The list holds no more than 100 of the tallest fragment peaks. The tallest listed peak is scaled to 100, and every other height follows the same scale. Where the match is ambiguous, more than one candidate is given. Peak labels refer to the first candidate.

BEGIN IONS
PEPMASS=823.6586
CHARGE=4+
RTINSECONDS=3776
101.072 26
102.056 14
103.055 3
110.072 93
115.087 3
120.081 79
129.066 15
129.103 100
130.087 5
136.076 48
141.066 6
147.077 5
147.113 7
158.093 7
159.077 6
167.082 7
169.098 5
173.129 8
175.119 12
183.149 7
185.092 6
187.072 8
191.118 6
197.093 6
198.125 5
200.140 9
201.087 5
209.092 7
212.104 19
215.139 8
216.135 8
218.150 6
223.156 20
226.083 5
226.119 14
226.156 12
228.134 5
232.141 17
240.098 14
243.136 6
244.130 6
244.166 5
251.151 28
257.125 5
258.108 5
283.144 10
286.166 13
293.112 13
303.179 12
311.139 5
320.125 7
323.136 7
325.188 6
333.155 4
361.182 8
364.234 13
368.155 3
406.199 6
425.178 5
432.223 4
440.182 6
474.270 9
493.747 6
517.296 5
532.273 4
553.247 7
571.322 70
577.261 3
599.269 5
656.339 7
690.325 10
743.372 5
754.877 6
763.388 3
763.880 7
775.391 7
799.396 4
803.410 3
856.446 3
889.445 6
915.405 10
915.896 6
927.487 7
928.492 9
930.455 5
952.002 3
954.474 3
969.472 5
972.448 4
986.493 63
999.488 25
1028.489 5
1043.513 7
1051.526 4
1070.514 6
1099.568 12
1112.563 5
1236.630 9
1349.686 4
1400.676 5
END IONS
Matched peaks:
175.119 → y1 +R
303.179 → y2 +Q
432.223 → y3 +E
775.391 → y6 +LTE
889.445 → y7 +N
986.493 → y8 +P
493.747 → y8^2
1099.568 → y9 +L
1236.630 → y10 +H
187.072 → b2 +AD
577.261 → b5 +N[Deamidated]KF
915.405 → b15^2
1028.489 → b17^2 +IL
158.093 → y1-17
969.472 → y8-17
159.077 → a2
325.188 → internal LPN
364.234 → internal ILH
406.199 → internal YEI
440.182 → internal FYE
101.072 → Q immonium
102.056 → E immonium
110.072 → H immonium
120.081 → F immonium
136.076 → Y immonium
Peptide candidates: {"ADN[Deamidated]KFNKEQQN[Deamidated]AFYEILHLPNLTEEQR": "long shot", "ADNKFNKEQ[Deamidated]QN[Deamidated]AFYEILHLPNLTEEQR": "long shot", "ADNKFNKEQQ[Deamidated]N[Deamidated]AFYEILHLPNLTEEQR": "long shot", "ADN[Deamidated]KFN[Deamidated]KEQQNAFYEILHLPNLTEEQR": "long shot"}
Neutral mass: 3290.605 Da

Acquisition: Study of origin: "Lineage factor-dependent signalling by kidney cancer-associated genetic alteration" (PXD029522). Organism: Homo sapiens. Sample details: material: cells; health: clear cell renal cell carcinoma; treatment: rabbit IgG control pull-down. Proteins were digested with trypsin. Mass spectrometer: Q Exactive. Fragmentation method: HCD.